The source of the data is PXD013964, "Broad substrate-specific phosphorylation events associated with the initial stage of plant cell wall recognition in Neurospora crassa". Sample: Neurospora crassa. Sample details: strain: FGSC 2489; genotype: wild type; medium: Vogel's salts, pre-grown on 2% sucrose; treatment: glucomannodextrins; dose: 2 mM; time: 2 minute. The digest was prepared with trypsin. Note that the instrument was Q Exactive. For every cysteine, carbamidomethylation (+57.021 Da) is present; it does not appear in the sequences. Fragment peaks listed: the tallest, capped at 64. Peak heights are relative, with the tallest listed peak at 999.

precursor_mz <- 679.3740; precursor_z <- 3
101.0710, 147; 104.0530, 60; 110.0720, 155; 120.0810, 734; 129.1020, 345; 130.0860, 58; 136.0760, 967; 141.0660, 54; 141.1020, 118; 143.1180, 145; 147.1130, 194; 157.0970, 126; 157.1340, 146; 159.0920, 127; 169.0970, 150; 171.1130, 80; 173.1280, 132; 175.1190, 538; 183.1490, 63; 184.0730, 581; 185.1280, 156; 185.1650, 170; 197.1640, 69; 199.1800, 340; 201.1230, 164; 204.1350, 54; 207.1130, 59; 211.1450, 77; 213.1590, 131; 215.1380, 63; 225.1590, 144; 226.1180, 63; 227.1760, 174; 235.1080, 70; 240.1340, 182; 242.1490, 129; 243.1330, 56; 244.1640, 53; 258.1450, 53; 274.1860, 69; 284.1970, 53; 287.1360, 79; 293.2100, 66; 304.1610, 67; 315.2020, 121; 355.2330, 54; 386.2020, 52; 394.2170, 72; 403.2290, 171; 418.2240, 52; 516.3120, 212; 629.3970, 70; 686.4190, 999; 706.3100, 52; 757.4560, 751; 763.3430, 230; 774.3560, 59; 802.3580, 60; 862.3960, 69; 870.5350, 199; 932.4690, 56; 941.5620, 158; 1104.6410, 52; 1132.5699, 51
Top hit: ILNSFDELYALAGLLVER
Confidence: 99%
Monoisotopic mass: 2035.0990 Da
Precursor mass error: +0.6 ppm
From protein: Peroxisome assembly protein 12 (pex12, Q7S8U0)
Taxon: Neurospora crassa
Neutral mass: 2035.100 Da
Order taken from the database: N3-L8, Y9-A10
Fragment assignments: 175.1190 = y1, 304.1610 = y2, 403.2290 = y3, 516.3120 = y4, 629.3970 = y5, 315.2020 = y5++, 686.4190 = y6, 757.4560 = y7, 870.5350 = y8, 1104.6410 = y10, 227.1760 = b2, 932.4690 = b8, 287.1360 = y2-NH3, 386.2020 = y3-NH3, 802.3580 = b7-NH3, 199.1800 = a2, 143.1180 = internal-GL-CO, 157.1340 = internal-AL-CO, 171.1130 = internal-GL, 185.1280 = internal-AL, 185.1650 = internal-LV-CO, 207.1130 = internal-SF-CO, 213.1590 = internal-LV, 215.1380 = internal-EL-CO, 235.1080 = internal-SF, 242.1490 = internal-LAG, 243.1330 = internal-EL, 284.1970 = internal-GLL, 355.2330 = internal-LAGL, 120.0810 = imm(F), 136.0760 = imm(Y)